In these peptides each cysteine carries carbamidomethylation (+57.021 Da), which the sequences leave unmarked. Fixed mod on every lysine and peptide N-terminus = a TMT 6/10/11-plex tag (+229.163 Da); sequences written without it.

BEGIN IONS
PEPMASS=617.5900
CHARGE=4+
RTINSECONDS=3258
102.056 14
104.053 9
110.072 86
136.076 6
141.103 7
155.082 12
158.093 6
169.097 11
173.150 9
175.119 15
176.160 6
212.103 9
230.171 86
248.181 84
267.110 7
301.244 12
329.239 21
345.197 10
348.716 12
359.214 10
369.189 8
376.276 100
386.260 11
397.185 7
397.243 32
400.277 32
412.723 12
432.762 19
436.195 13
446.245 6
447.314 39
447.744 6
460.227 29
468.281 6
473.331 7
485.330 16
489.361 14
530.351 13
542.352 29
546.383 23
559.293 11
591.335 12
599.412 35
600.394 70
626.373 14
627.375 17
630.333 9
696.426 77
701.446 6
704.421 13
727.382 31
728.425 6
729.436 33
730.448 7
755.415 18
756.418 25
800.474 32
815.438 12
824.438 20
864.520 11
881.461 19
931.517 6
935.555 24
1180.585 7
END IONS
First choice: GVVGPGPAAIAAPGGGGAGPPAVGGGGGR
Confidence: secure, 98%
Mods: only the fixed ones; Chemical formula: C104[13C]4H176N33[15N]O32; Calculated monoisotopic mass: 2466.3294 Da; Mass error: +0.6 ppm; Bonds covered: 14 of 28; Source protein: Oxysterol-binding protein 1 (Osbp, Q3B7Z2); Location: 8-36; Taxon: Mus musculus; Stretches of unproven order: G1-V2, P5-G6, P7-A8, I10-P13, G14-A18
Ions assigned: y1-NH3 158.09; y1 175.12; int. GPG 212.10; whole tag 230.17; b2 386.26; int. PGGGGA 397.19; y10^2 412.72; y6 460.23; b3 485.33; b4 542.35; y7 559.29; y8 630.33; b6 696.43; y9 727.38; y10 824.44; b8 864.52; y11 881.46; b9 935.56; y16 1180.59

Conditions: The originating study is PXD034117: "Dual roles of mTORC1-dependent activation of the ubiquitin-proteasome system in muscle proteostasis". Sample: Mus musculus. Sample details: material: skeletal muscle. Proteins were cut into peptides with trypsin. Instrument used: Q Exactive HF.